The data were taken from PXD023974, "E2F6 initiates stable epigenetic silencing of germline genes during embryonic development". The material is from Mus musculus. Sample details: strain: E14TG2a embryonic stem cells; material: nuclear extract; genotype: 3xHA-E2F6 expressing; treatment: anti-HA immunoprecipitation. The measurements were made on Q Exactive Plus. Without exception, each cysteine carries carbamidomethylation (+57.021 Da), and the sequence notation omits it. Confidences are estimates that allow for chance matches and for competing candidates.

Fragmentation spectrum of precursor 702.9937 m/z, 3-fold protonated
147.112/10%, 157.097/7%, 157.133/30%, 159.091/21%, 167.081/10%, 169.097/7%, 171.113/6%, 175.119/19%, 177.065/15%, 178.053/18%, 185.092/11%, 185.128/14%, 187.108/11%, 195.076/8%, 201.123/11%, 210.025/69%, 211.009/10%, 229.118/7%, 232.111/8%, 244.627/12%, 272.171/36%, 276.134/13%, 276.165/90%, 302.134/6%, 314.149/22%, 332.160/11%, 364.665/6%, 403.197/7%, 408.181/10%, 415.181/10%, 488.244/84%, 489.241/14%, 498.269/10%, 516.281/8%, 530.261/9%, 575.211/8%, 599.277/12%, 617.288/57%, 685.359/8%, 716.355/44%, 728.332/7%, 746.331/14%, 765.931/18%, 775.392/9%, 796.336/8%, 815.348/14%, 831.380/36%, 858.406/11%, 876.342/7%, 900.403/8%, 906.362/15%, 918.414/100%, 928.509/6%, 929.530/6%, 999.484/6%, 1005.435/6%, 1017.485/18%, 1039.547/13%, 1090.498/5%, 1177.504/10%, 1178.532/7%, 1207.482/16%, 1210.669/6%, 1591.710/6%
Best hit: ALPSFPTSECVSDVEPDTR
Confidence in the match: firm, 99%
Modified residues: only the fixed ones
Formula: C89H139N23O34S
Calculated mass: 2105.9575 Da
Precursor error: +0.8 ppm
Intensity explained: 63%
Backbone bonds with an ion: 11 of 18
Order not fixed by the main ion series: A1-L2, P3-F5, P6-E9, P16-D17
Explained peaks: 175.119 is y1 | 276.165 is y2 | 488.244 is y4 | 244.627 is y4 2+ | 617.288 is y5 | 716.355 is y6 | 831.380 is y7 | 918.414 is y8 | 1017.485 is y9 | 1177.504 is y10 | 185.128 is b2 | 516.281 is b5 | 1090.498 is b10 | 599.277 is y5-H2O | 900.403 is y8-H2O | 999.484 is y9-H2O | 498.269 is b5-H2O | 157.133 is a2 | 157.097 is int. PS-CO | 167.081 is int. PS-H2O | 169.097 is int. VS-H2O | 185.092 is int. PS | 187.108 is int. VS | 201.123 is int. VE-CO | 229.118 is int. VE | 302.134 is int. VSD | 314.149 is int. PSF-H2O | 332.160 is int. PSF | 415.181 is int. PTSE | 530.261 is int. PSFPT | 575.211 is int. PTSEC | 489.241 is y4 iso1